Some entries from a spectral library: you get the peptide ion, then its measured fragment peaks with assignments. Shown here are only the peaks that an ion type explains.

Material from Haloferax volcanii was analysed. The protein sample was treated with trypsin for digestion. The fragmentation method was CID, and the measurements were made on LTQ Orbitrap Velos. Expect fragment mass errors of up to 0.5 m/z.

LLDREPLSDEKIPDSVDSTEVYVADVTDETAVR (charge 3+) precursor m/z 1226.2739
(575.32 23) [y5] (627.42 14) [b5] (791.51 12) [y7] (837.61 20) [b7] (890.61 30) [y8]
(891.64 18) [y8 iso1] (962.42 26) [b17^2] (1005.66 49) [y9] (1006.48 12) [y9 iso1] (1039.67 89) [b9]
(1040.71 40) [b9 iso1] (1076.55 75) [y10] (1077.61 45) [y10 iso1] (1168.67 31) [b10 or b32^3] (1175.74 45) [y11]
(1176.70 41) [y11 iso1] (1296.78 18) [b11] (1297.91 17) [b11 iso1] (1301.44 21) [b23^2] (1320.11 28) [y24^2]
(1320.79 40) [y12-H2O] (1338.83 100) [y12] (1339.81 54) [y12 iso1] (1381.91 17) [a12] (1391.91 30) [b12-H2O]
(1392.96 24) [b12-H2O iso1] (1394.19 24) [b25^2] (1409.97 76) [b12] (1410.86 44) [b12 iso1] (1437.87 27) [y13]
(1438.84 22) [y13 iso1] (1444.11 19) [b26^2] (1552.06 14) [b28^2] (1668.81 16) [y30^2] (1870.08 12) [y17]
(1871.10 14) [y17 iso1]
Conf.: 0.99